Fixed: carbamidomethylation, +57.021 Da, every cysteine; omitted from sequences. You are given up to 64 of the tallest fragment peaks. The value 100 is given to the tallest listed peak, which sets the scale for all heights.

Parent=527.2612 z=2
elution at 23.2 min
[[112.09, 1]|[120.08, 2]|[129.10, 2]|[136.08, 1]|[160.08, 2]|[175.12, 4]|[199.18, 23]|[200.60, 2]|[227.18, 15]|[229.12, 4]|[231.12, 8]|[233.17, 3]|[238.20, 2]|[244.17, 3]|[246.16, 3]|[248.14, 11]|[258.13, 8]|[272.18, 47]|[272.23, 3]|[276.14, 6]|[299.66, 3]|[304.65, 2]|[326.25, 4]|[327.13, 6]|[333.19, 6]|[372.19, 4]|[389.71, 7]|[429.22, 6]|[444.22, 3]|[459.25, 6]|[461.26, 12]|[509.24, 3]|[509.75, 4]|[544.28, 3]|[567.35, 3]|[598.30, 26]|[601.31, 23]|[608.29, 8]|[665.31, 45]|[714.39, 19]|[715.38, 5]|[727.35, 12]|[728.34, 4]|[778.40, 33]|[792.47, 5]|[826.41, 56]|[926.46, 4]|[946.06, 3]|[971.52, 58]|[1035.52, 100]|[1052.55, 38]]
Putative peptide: QFLGM(+15.99)QSAR
Conf.: 99%
Modified residues: oxidation on M5
Theoretical neutral mass: 1052.5073 Da
Mass error: +0.5 ppm
Intensity explained: 31%
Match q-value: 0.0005
Source protein: Importin subunit alpha (Pen, P52295)
Protein's organism: Drosophila melanogaster
Ions assigned: imm F 120.08, y1 175.12, y2 246.16, a2 248.14, b2-H2O 258.13, b2 276.14, y5^2+ 304.65, y3 333.19, b3-NH3 372.19, y7^2+ 389.71, b4-NH3 429.22, y4-NH3 444.22, y4 461.26, y6-CH4SO 601.31, y5 608.29, y6 665.31, y7-CH4SO 714.39, y7 778.40

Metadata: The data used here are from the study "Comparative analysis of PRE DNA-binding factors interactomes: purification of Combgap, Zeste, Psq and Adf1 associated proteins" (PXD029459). The sample originates from Drosophila melanogaster. Conditions of this sample: strain: S2 cells; material: nuclear extract; extract: immunoprecipitation eluate. Digest: trypsin. Instrument: Orbitrap Fusion Lumos.